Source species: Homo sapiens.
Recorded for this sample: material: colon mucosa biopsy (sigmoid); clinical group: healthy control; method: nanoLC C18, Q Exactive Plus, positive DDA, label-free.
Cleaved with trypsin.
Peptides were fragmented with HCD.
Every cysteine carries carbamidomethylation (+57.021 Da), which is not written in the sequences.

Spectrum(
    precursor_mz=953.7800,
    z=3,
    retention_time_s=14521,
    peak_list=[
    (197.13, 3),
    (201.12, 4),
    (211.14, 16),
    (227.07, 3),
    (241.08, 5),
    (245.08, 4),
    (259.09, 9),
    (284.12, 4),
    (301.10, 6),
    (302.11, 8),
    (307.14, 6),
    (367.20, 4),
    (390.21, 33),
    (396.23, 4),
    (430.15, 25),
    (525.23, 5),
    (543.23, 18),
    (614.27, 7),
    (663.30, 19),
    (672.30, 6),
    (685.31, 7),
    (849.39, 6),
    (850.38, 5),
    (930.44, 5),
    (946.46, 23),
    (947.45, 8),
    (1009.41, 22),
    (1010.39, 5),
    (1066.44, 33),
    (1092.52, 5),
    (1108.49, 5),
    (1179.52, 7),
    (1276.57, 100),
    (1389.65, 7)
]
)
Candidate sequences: {"QLGENFSGIYCSLLPLGCWSADSQR at M+1": "very likely, 90%"}
Modifications: only the fixed ones
Calculated mass: 2857.3163 Da
Matched intensity: 68%
Source protein: Acylamino-acid-releasing enzyme (APEH, P13798)
Residues: 351-375
Neutral mass: 2858.318 Da (M+1 peak)
Peak annotations: 1276.57 is y11+; 1066.44 is y9+; 390.21 is y3+; 946.46 is b9+; 1009.41 is y8+; 663.30 is y6+; 211.14 is internal LP; 947.45 is prec-H2O+++; 1179.52 is y10+; 1389.65 is y12+; 672.30 is b6-NH3+; 849.39 is y7+; 525.23 is b5-NH3+; 201.12 is internal SL